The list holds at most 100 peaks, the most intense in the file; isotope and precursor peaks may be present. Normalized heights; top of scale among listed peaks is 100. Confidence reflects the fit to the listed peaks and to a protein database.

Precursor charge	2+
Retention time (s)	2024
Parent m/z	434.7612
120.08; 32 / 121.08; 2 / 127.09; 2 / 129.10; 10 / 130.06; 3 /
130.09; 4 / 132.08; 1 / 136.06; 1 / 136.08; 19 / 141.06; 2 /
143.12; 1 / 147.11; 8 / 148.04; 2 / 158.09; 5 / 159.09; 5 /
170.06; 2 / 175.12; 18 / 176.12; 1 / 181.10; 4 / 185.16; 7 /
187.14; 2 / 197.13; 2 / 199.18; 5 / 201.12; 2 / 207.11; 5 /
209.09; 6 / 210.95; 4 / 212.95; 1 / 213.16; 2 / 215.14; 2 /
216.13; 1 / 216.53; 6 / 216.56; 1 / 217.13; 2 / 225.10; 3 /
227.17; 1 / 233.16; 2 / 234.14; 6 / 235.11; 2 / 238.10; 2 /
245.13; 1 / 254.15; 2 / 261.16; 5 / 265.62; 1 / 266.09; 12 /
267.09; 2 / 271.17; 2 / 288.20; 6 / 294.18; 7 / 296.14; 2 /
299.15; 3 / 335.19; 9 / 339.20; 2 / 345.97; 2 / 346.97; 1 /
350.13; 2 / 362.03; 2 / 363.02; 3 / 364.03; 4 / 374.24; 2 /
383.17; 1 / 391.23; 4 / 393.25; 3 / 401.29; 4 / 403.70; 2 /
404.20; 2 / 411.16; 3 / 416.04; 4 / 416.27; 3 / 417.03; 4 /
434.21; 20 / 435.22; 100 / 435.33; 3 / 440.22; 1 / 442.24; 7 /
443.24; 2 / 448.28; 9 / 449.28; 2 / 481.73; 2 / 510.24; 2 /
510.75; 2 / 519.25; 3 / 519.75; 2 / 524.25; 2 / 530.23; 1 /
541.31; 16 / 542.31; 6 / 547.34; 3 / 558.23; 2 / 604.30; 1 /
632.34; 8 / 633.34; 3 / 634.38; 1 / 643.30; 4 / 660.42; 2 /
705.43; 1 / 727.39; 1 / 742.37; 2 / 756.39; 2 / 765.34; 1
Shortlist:
#1 (-17.03)-QPLVITSK 99%
PTMs: cyclisation to pyroglutamate on the N-terminus
Formula: C40H69N9O12
Calculated monoisotopic mass: 867.5066 Da
Cleavages seen: 6 of 7
Protein's organism: Mus musculus
Neutral mass: 867.508 Da
Stretches of unproven order: Q1-P2
Annotation: 129.10 y1-H2O+; 130.09 y1-NH3+; 147.11 y1+; 181.10 a2+; 209.09 b2+; 216.13 y2-H2O+; 234.14 y2+; 294.18 a3+; 335.19 y3+; 448.28 y4+; 449.28 y4+ M+1; 547.34 y5+; 660.42 y6+

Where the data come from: The specimen is from Mus musculus. Sample conditions: material: prostate tissue small extracellular vesicles; extract: ultracentrifugation with iodixanol density cushion. The digestion used trypsin. The fragmentation method was HCD, and the measurements were made on Q Exactive HF.